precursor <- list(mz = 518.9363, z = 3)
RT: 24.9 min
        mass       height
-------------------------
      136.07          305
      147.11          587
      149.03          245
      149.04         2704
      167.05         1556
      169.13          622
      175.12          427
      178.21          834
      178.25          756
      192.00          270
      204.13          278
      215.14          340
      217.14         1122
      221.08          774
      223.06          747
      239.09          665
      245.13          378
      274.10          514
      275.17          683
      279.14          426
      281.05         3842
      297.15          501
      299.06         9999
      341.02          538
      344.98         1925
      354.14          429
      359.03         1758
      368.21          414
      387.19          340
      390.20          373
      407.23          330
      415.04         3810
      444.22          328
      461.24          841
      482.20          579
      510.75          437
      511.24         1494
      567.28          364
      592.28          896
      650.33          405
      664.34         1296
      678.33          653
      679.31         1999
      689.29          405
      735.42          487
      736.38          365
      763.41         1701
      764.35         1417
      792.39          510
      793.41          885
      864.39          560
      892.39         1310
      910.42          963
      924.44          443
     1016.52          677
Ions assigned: 147.11 [y(1)] | 204.13 [y(2)] | 275.17 [y(3)] | 390.20 [y(4)] | 461.24 [y(5)] | 592.28 [y(6)] | 679.31 [y(7)] | 792.39 [y(8)] | 215.14 [b(2)] | 664.34 [b(7)] | 763.41 [b(8)] | 444.22 [y(5)-17] | 735.42 [a(8)]
Leading candidate: LTHTGPGVLSMAN[+0.9840]AGK
Probability correct: 98%
Other candidates: none
Elemental formula: C66H111N19O22S; Calculated mass: 1553.7872 Da; Share of listed intensity explained: 18%; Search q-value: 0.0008

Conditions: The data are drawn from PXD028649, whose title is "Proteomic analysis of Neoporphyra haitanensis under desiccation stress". Sample: Pyropia haitanensis. Recorded for this sample: material: thalli; treatment: desiccation to 5% relative water content. Proteolysis: trypsin. These are HCD spectra acquired on Orbitrap Fusion Lumos.